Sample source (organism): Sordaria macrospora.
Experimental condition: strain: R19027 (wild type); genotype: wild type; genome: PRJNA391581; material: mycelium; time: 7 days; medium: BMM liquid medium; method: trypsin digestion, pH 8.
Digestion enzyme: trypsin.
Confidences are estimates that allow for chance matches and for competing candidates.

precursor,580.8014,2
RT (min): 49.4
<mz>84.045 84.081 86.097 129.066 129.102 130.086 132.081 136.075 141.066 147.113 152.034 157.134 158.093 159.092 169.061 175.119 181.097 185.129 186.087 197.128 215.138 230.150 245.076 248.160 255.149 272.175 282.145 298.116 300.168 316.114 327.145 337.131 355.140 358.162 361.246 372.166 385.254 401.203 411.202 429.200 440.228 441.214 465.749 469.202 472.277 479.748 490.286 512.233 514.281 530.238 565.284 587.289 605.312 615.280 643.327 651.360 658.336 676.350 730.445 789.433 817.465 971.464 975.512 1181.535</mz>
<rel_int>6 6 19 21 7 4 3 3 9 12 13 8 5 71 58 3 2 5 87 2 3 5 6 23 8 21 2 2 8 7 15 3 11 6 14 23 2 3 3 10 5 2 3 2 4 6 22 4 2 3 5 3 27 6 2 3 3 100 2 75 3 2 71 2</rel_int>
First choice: GQWLADELTK
Match probability: 0.99
PTMs: none | Formula: C52H81N13O17 | Matched intensity: 84% | Bond coverage: 8 of 9 | Protein: Peptidase M20 dimerisation domain-containing protein (SMACR_06937, A0A8S8ZS56) | Taxon: Sordaria macrospora | Observed mass: 1159.588 Da | Order taken from the database: G1-Q2
Explained peaks: immonium E-H2O at 84.045 | immonium K-NH3 at 84.081 | immonium L/I at 86.097 | y1-H2O at 129.102 | y1-NH3 at 130.086 | y1 at 147.113 | internal LA-CO at 157.134 | a2 at 158.093 | immonium W at 159.092 | b2-NH3 at 169.061 | internal LA at 185.129 | b2 at 186.087 | internal LT-H2O at 197.128 | internal LT at 215.138 | y2-H2O at 230.150 | internal DE at 245.076 | y2 at 248.160 | internal WL-CO at 272.175 | internal WL at 300.168 | internal ADE at 316.114 | b3-NH3 at 355.140 | internal DEL at 358.162 | y3 at 361.246 | b3 at 372.166 | internal LADE at 429.200 | y4-H2O at 472.277 | y8-NH3(2+) at 479.748 | y4 at 490.286 | y5 at 605.312 | y6-H2O at 658.336 | y6 at 676.350 | y7 at 789.433 | y8 at 975.512